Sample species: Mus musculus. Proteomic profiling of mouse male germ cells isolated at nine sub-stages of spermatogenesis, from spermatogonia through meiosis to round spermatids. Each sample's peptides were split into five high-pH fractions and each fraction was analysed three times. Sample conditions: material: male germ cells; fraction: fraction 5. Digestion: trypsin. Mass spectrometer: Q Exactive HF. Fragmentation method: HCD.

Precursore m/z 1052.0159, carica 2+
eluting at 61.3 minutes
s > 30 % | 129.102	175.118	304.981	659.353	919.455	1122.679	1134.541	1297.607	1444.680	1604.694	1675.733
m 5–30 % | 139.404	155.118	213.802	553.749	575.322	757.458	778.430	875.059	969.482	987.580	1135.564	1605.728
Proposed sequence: KLSVAC[Carbamidomethyl]FYGGTPYGGQIER
Certainty: 90%
Other possibilities: none
PTMs: carbamidomethylation on C6
Formula: C94H143N25O28S
Matched intensity: 59%
Bonds covered: 8 of 18
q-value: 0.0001
Measured neutral mass: 2102.017 Da
Fragment assignments: 175.118: y1+, 659.353: b6+, 919.455: y8+, 969.482: b8+, 1134.541: y11+, 1297.607: y12+, 1444.680: b13+, 1604.694: y14+, 1675.733: y15+